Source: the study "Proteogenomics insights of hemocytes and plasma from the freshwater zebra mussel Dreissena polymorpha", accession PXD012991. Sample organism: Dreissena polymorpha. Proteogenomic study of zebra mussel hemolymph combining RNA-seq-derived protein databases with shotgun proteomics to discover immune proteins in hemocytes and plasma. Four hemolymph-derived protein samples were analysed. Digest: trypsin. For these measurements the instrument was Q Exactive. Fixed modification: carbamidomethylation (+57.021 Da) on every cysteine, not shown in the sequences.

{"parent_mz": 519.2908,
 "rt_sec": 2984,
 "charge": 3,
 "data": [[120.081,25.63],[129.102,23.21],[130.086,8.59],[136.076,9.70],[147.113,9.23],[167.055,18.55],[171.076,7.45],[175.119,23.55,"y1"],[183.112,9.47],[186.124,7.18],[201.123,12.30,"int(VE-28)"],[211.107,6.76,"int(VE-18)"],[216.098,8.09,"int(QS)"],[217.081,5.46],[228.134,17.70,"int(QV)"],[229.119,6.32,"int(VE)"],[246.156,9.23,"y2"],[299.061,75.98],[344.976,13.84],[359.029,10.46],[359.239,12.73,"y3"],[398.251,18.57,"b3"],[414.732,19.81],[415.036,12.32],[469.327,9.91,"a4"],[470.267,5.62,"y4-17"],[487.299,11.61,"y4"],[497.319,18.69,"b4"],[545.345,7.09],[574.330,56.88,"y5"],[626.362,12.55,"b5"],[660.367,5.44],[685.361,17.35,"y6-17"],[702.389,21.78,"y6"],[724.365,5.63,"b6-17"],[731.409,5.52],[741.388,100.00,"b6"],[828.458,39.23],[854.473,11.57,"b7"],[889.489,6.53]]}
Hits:
1. RLQVEDLQSQLAR, probability 99%
Modified residues: none
Calculated monoisotopic mass: 1554.8478 Da
Bonds covered: 10 of 12
Measured neutral mass: 1554.851 Da
Order not shown by the fragments: R1-Q3